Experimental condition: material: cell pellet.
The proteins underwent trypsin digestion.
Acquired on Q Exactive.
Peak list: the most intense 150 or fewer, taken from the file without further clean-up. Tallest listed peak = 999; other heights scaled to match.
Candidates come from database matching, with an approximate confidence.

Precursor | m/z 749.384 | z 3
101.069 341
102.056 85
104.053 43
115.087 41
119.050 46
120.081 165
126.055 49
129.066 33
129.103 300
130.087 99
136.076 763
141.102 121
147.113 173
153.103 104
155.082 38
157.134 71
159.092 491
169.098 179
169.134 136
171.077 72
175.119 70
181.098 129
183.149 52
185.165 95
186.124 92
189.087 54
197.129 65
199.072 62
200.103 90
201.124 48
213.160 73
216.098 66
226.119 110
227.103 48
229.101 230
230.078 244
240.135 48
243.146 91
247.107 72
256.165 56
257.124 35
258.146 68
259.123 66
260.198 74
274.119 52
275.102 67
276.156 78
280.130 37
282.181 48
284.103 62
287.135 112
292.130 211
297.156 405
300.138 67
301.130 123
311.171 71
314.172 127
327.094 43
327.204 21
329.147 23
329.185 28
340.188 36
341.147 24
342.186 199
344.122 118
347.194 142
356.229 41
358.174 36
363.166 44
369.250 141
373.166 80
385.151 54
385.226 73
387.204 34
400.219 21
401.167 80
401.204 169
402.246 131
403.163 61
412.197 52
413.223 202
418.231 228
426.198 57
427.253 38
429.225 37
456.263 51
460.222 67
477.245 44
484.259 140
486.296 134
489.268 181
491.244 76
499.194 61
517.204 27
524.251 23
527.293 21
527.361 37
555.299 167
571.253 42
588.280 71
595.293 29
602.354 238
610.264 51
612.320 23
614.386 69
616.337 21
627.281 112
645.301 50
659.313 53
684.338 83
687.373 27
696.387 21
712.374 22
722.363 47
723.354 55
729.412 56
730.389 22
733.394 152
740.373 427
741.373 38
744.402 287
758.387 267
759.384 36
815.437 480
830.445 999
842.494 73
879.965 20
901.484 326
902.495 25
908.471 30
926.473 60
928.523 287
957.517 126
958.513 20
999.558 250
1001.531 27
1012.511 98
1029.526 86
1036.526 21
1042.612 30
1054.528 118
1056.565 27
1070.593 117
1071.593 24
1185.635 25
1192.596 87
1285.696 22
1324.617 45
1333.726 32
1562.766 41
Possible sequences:
1. ESWNKIPAQYQAPMLAAAEK, almost certain
Modifications: none; Backbone bonds with an ion: 15 of 19
Annotated peaks: 147.113 y1, 276.156 y2, 347.194 y3, 418.231 y4, 489.268 y5, 602.354 y6, 733.394 y7, 830.445 y8, 901.484 y9, 1192.596 y11, 403.163 b3, 517.204 b4, 645.301 b5, 758.387 b6, 926.473 b8, 1054.528 b9, 129.103 y1-H2O, 130.087 y1-NH3, 258.146 y2-H2O, 329.185 y3-H2O, 400.219 y4-H2O, 401.204 y4-NH3, 1012.511 y10-NH3, 199.072 b2-H2O, 385.151 b3-H2O, 499.194 b4-H2O, 740.373 b6-H2O, 908.471 b8-H2O, 1036.526 b9-H2O, 102.056 a1, 189.087 a2, 730.389 a6, 141.102 internal PA-CO, 169.098 internal PA, 200.103 internal AQ, 229.101 internal PM, 243.146 internal NK, 256.165 internal LAA, 274.119 internal SW, 282.181 internal IPA, 292.130 internal QY, 297.156 internal PAQ, 300.138 internal APM, 301.130 internal WN, 327.204 internal LAAA, 342.186 internal PML, 356.229 internal NKI, 363.166 internal AQY, 387.204 internal MLAA, 413.223 internal APML, 429.225 internal WNK, 460.222 internal PAQY, 484.259 internal PMLAA, 555.299 internal PMLAAA, 588.280 internal PAQYQ, 659.313 internal PAQYQA, 104.053 M immonium, 136.076 Y immonium, 159.092 W immonium, 741.373 b6-H2O isotope, 759.384 b6 isotope
Probable second peptide in the scan: LAELIC[Carbamidomethyl]AQAPIAVK (2+, m/z 748.93): 314.172 b3, 427.253 b4, 527.361 y5, 957.517 y9